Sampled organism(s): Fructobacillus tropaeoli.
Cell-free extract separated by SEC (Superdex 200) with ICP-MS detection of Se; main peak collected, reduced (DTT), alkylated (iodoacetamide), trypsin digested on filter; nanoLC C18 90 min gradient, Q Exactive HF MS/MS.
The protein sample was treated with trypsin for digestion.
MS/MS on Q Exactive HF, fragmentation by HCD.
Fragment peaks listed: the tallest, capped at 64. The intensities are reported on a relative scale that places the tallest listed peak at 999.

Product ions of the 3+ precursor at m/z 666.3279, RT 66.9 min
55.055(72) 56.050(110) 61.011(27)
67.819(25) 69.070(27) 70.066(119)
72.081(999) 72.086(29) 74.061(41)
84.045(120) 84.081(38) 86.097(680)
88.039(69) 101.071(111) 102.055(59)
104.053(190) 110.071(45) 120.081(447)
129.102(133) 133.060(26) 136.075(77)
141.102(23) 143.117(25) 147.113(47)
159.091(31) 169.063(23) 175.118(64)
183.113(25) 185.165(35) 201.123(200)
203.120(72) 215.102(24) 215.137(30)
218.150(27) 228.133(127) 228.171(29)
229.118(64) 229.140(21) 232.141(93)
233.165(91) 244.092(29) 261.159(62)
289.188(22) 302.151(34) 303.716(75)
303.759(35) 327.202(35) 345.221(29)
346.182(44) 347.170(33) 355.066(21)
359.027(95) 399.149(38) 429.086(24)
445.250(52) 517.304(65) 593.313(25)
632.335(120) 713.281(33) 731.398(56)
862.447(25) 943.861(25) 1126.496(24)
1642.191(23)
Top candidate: FITPEGDEFVMVDTAGIR
Reliability: 0.90
Alternatives: none found
Elemental formula: C89H137N21O29S
Intensity explained: 60%
Cleavages seen: 7 of 17
Neutral mass: 1995.962 Da
Annotated peaks:
ion	m/z
y1+	175.118
y3+	345.221
y5+	517.304
y6+	632.335
y7+	731.398
y8+	862.447
b2+	261.159
a2+	233.165
internal VD	215.102
internal IT	215.137
internal PEGD	399.149
P immonium	70.066
V immonium	72.081
T immonium	74.061
E-H2O immonium	84.045
L/I immonium	86.097
D immonium	88.039
E immonium	102.055
M immonium	104.053
F immonium	120.081